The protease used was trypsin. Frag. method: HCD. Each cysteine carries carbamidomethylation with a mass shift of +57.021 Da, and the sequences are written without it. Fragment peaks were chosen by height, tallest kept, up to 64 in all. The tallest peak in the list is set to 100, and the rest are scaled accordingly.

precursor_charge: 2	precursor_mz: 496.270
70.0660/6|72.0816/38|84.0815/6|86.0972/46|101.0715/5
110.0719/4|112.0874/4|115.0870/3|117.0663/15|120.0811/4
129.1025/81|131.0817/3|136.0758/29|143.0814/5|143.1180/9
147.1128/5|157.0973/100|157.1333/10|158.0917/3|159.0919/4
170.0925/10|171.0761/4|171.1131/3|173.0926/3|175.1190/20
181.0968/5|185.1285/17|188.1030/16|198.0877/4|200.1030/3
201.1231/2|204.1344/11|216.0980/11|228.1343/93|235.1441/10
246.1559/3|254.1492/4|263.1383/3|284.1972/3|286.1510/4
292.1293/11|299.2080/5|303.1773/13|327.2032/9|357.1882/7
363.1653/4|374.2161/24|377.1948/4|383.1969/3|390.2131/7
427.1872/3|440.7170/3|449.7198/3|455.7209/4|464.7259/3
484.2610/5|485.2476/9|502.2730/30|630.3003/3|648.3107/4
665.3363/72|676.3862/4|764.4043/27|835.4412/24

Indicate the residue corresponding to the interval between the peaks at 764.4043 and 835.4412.
The spacing of 71.0369 matches alanine (A), whose residue mass is 71.0371.

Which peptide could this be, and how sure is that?
#1 (+43.01)-LAVYQAGAR | 99%

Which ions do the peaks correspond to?
72.0816: imm. V | 86.0972: imm. L/I | 101.0715: imm. Q | 112.0874: imm. R-NH3 | 129.1025: a1 | 136.0758: imm. Y | 143.1180: AV-CO internal | 157.0973: b1 | 158.0917: y1-NH3 | 171.1131: AV internal | 175.1190: y1 | 200.1030: QA internal | 228.1343: b2 | 235.1441: VY-CO internal | 246.1559: y2 | 263.1383: VY internal | 286.1510: y3-NH3 | 292.1293: YQ internal | 299.2080: a3 | 303.1773: y3 | 327.2032: b3 | 357.1882: y4-NH3 | 363.1653: YQA internal | 374.2161: y4 | 485.2476: y5-NH3 | 502.2730: y5 | 648.3107: y6-NH3 | 665.3363: y6 | 764.4043: y7 | 835.4412: y8

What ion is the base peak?
It is b1 at m/z 157.0973: the first residue (L), charge 1+.